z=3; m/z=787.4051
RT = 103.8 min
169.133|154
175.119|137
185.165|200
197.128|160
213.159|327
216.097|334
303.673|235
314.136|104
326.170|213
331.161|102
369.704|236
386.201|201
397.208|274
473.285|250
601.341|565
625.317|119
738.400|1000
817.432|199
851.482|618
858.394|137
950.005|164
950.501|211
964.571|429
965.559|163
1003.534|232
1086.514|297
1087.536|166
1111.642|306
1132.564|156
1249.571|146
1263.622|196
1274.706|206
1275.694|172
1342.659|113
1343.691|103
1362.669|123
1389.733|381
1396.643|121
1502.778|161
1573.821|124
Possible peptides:
  KSDMPVEAIDYFLLHQANIR (prob. 0.99)
Error: -2.5 ppm; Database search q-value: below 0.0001; Neutral mass: 2359.193 Da; Order taken from the database: K1-D3, P5-E7, A17-I19
Peak annotations:
mz,ion
175.12,y1
473.29,y4
601.34,y5
738.40,y6
369.70,y6++
851.48,y7
964.57,y8
1111.64,y9
1274.71,y10
1389.73,y11
1573.82,y13
950.01,y16++
331.16,b3
858.39,b8
1086.51,b10
1249.57,b11
1396.64,b12
314.14,b3-NH3
169.13,internal PV-CO
197.13,internal PV
326.17,internal PVE
397.21,internal PVEA
625.32,internal PVEAID
950.50,y16++ isotope

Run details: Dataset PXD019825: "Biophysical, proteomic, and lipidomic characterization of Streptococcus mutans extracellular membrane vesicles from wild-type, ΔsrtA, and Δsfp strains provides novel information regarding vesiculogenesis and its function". The sample is from Streptococcus mutans serotype C. The sample: material: cytoplasmic membrane; medium: Terleckyj defined medium; genotype: wild type. The proteins were cleaved with trypsin. Analysis was carried out on Q Exactive HF.